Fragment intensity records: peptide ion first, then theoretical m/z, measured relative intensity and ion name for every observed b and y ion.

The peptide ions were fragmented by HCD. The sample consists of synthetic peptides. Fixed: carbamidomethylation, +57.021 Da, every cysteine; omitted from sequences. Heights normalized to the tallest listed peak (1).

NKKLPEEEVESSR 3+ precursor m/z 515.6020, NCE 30
```
(175.119 | 0.04) <y1>
(262.151 | 0.06) <y2>
(289.151 | 0.09) <y5^2+>
(291.192 | 0.05) <b5^2+>
(349.183 | 0.42) <y3>
(355.713 | 0.06) <b6^2+>
(371.240 | 0.04) <b3>
(420.235 | 0.13) <b7^2+>
(478.226 | 1.00) <y4>
(484.324 | 0.37) <b4>
(484.756 | 0.18) <b8^2+>
(531.241 | 0.10) <y9^2+>
(534.290 | 0.06) <b9^2+>
(577.294 | 0.60) <y5>
(581.377 | 0.01) <b5>
(587.783 | 0.01) <y10^2+>
(598.812 | 0.01) <b10^2+>
(706.337 | 0.34) <y6>
(710.420 | 0.22) <b6>
(715.878 | 0.05) <y12^2+>
(835.379 | 0.22) <y7>
(839.462 | 0.17) <b7>
(964.422 | 0.04) <y8>
(968.505 | 0.25) <b8>
(1061.475 | 0.03) <y9>
(1067.573 | 0.02) <b9>
```

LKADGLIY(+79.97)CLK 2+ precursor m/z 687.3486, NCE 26
```
(147.113 | 0.16) <y1>
(242.186 | 0.37) <b2>
(260.197 | 0.07) <y2>
(313.223 | 0.10) <b3>
(420.228 | 0.04) <y3>
(428.250 | 0.26) <b4>
(485.272 | 0.02) <b5>
(598.356 | 0.11) <b6>
(630.807 | 0.57) <y10^2+>
(663.257 | 0.28) <y4>
(711.440 | 0.11) <b7>
(776.341 | 0.27) <y5>
(889.425 | 0.07) <y6>
(946.447 | 0.39) <y7>
(1061.474 | 0.29) <y8>
(1114.500 | 0.10) <b9>
(1132.511 | 1.00) <y9>
(1227.584 | 0.15) <b10>
```

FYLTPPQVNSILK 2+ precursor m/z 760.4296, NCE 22
```
(147.113 | 0.01) <y1>
(260.197 | 0.01) <y2>
(311.139 | 0.32) <b2>
(424.223 | 0.22) <b3>
(498.298 | 0.50) <y9^2+>
(525.271 | 0.46) <b4>
(548.822 | 0.11) <y10^2+>
(574.356 | 0.01) <y5>
(605.364 | 0.05) <y11^2+>
(622.324 | 0.01) <b5>
(686.895 | 0.01) <y12^2+>
(898.536 | 0.05) <y8>
(995.588 | 1.00) <y9>
(1096.636 | 0.19) <y10>
(1209.720 | 0.09) <y11>
```

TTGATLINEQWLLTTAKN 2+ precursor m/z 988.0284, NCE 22
```
(203.103 | 0.07) <b2>
(260.124 | 0.07) <b3>
(261.156 | 0.33) <y2>
(331.161 | 0.19) <b4>
(332.193 | 0.30) <y3>
(432.209 | 0.19) <b5>
(433.241 | 0.59) <y4>
(534.288 | 1.00) <y5>
(545.293 | 0.48) <b6>
(647.372 | 0.63) <y6>
(658.377 | 0.48) <b7>
(760.456 | 0.33) <y7>
(772.420 | 0.15) <b8>
(822.951 | 0.11) <y14^2+>
(858.470 | 0.07) <y15^2+>
(886.981 | 0.22) <y16^2+>
(901.463 | 0.11) <b9>
(922.002 | 0.07) <b17^2+>
(937.505 | 0.04) <y17^2+>
(946.536 | 0.33) <y8>
(1029.521 | 0.11) <b10>
(1074.594 | 0.26) <y9>
(1203.637 | 0.26) <y10>
(1215.600 | 0.11) <b11>
(1317.680 | 0.96) <y11>
(1328.684 | 0.15) <b12>
(1430.764 | 0.52) <y12>
(1441.769 | 0.19) <b13>
(1542.816 | 0.07) <b14>
(1543.848 | 0.19) <y13>
(1644.896 | 0.15) <y14>
```

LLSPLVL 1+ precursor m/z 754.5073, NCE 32
```
(227.175 | 0.22) <b2>
(231.170 | 0.29) <y2>
(314.207 | 0.17) <b3>
(344.254 | 0.05) <y3>
(411.260 | 0.21) <b4>
(441.307 | 1.00) <y4>
(524.344 | 0.22) <b5>
(528.339 | 0.19) <y5>
(623.413 | 0.21) <b6>
```

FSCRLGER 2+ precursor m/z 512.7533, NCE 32
```
(175.119 | 1.00) <y1>
(235.108 | 0.12) <b2>
(304.162 | 0.04) <y2>
(315.688 | 0.04) <y5^2+>
(361.183 | 0.20) <y3>
(395.703 | 0.05) <y6^2+>
(439.219 | 0.09) <y7^2+>
(474.267 | 0.25) <y4>
(551.240 | 0.12) <b4>
(664.324 | 0.04) <b5>
(721.345 | 0.10) <b6>
(850.388 | 0.47) <b7>
```

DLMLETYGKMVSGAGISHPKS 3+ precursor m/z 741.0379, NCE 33
```
(106.050 | 0.14) <y1>
(229.118 | 1.00) <b2>
(234.145 | 0.06) <y2>
(331.198 | 0.58) <y3>
(360.159 | 0.54) <b3>
(363.201 | 0.05) <y7^2+>
(398.719 | 0.05) <y8^2+>
(468.257 | 0.11) <y4>
(470.746 | 0.11) <y10^2+>
(473.243 | 0.14) <b4>
(520.280 | 0.03) <y11^2+>
(555.289 | 0.22) <y5>
(602.285 | 0.06) <b5>
(649.848 | 0.08) <y13^2+>
(668.373 | 0.09) <y6>
(678.359 | 0.15) <y14^2+>
(703.333 | 0.06) <b6>
(725.394 | 0.32) <y7>
(759.890 | 0.17) <y15^2+>
(796.431 | 0.12) <y8>
(810.414 | 0.31) <y16^2+>
(853.453 | 0.26) <y9>
(874.935 | 0.48) <y17^2+>
(931.477 | 0.48) <y18^2+>
(940.485 | 0.58) <y10>
(996.998 | 0.25) <y19^2+>
(1039.553 | 0.19) <y11>
(1051.513 | 0.06) <b9>
(1170.594 | 0.18) <y12>
(1182.553 | 0.13) <b10>
```

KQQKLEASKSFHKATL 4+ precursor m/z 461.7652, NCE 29
```
(132.102 | 0.77) <y1>
(233.150 | 0.38) <y2>
(257.161 | 0.23) <b2>
(285.174 | 0.31) <y5^2+>
(313.703 | 0.23) <b5^2+>
(358.708 | 0.15) <y6^2+>
(378.224 | 0.15) <b6^2+>
(385.219 | 0.23) <b3>
(402.224 | 0.23) <y7^2+>
(413.743 | 0.08) <b7^2+>
(432.282 | 0.23) <y4>
(444.582 | 0.23) <y12^3+>
(457.259 | 1.00) <b8^2+>
(471.593 | 0.15) <b12^3+>
(509.788 | 0.23) <y9^2+>
(513.314 | 0.38) <b4>
(514.291 | 0.38) <b13^3+>
(521.306 | 0.31) <b9^2+>
(537.970 | 0.46) <b14^3+>
(545.306 | 0.85) <y10^2+>
(564.822 | 0.08) <b10^2+>
(569.341 | 0.38) <y5>
(571.653 | 0.69) <b15^3+>
(572.653 | 0.46) <y15^3+>
(609.828 | 1.00) <y11^2+>
(666.370 | 0.31) <y12^2+>
(706.886 | 0.08) <b12^2+>
(716.409 | 0.15) <y6>
(803.441 | 0.23) <y7>
(913.510 | 0.08) <b8>
```

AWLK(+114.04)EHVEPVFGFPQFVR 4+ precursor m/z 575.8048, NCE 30
```
(175.119 | 0.06) <y1>
(258.124 | 0.33) <b2>
(274.187 | 0.03) <y2>
(323.687 | 1.00) <y5^2+>
(371.208 | 0.04) <b3>
(397.221 | 0.03) <y6^2+>
(421.256 | 0.24) <y3>
(425.732 | 0.01) <y7^2+>
(549.314 | 0.26) <y4>
(554.283 | 0.05) <b8^2+>
(597.327 | 0.02) <y10^2+>
(602.809 | 0.06) <b9^2+>
(646.367 | 0.98) <y5>
(652.343 | 0.15) <b10^2+>
(676.344 | 0.01) <b16^3+>
(725.878 | 0.03) <b11^2+>
(754.388 | 0.21) <b12^2+>
(793.436 | 0.03) <y6>
(827.922 | 0.03) <b13^2+>
(850.457 | 0.09) <y7>
(978.516 | 0.01) <b7>
(997.525 | 0.03) <y8>
(1107.558 | 0.04) <b8>
(1193.647 | 0.01) <y10>
(1303.679 | 0.01) <b10>
(1507.769 | 0.01) <b12>
```

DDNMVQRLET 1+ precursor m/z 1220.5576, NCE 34
```
(231.061 | 0.04) <b2>
(345.104 | 0.41) <b3>
(476.145 | 0.35) <b4>
(518.293 | 0.07) <y4>
(575.213 | 0.18) <b5>
(646.352 | 0.06) <y5>
(703.272 | 0.03) <b6>
(745.420 | 0.04) <y6>
(859.373 | 0.19) <b7>
(876.461 | 0.05) <y7>
(972.457 | 0.07) <b8>
(990.504 | 1.00) <y8>
(1101.499 | 0.20) <b9>
(1105.531 | 0.40) <y9>
```

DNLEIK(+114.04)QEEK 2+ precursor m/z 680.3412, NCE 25
```
(147.113 | 0.14) <y1>
(230.077 | 0.83) <b2>
(276.155 | 0.14) <y2>
(343.161 | 0.37) <b3>
(405.198 | 0.15) <y3>
(472.204 | 0.57) <b4>
(533.257 | 0.32) <y4>
(565.806 | 0.43) <y8^2+>
(585.288 | 0.14) <b5>
(622.828 | 0.08) <y9^2+>
(775.394 | 0.77) <y5>
(827.426 | 0.16) <b6>
(888.479 | 0.97) <y6>
(1017.521 | 1.00) <y7>
(1130.605 | 0.24) <y8>
(1213.570 | 0.08) <b9>
```

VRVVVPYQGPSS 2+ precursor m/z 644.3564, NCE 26
```
(193.082 | 0.02) <y2>
(256.177 | 0.01) <b2>
(290.135 | 0.24) <y3>
(325.721 | 0.03) <b6^2+>
(347.156 | 0.27) <y4>
(355.245 | 0.01) <b3>
(454.314 | 0.09) <b4>
(471.282 | 0.02) <b8^2+>
(475.215 | 0.10) <y5>
(499.793 | 0.07) <b9^2+>
(548.319 | 0.02) <b10^2+>
(553.382 | 1.00) <b5>
(591.835 | 0.01) <b11^2+>
(638.278 | 0.02) <y6>
(650.435 | 0.02) <b6>
(735.331 | 0.55) <y7>
(813.498 | 0.18) <b7>
(834.399 | 0.05) <y8>
(941.557 | 0.45) <b8>
(998.578 | 0.29) <b9>
```

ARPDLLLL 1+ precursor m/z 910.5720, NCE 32
```
(228.146 | 0.23) <b2>
(440.225 | 1.00) <b4>
(553.309 | 0.20) <b5>
(666.393 | 0.14) <b6>
(683.434 | 0.12) <y6>
(779.477 | 0.27) <b7>
```

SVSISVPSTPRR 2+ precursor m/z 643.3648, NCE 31
```
(175.119 | 0.35) <y1>
(187.108 | 0.25) <b2>
(274.140 | 0.27) <b3>
(357.206 | 0.30) <y6^2+>
(387.224 | 0.04) <b4>
(406.741 | 0.12) <y7^2+>
(428.273 | 0.07) <y3>
(450.257 | 0.09) <y8^2+>
(474.256 | 0.07) <b5>
(506.799 | 0.13) <y9^2+>
(550.315 | 0.46) <y10^2+>
(599.849 | 0.03) <y11^2+>
(616.353 | 0.03) <y5>
(713.405 | 1.00) <y6>
(812.474 | 0.07) <y7>
(899.506 | 0.36) <y8>
(1012.590 | 0.02) <y9>
(1099.622 | 0.10) <y10>
(1111.611 | 0.13) <b11>
```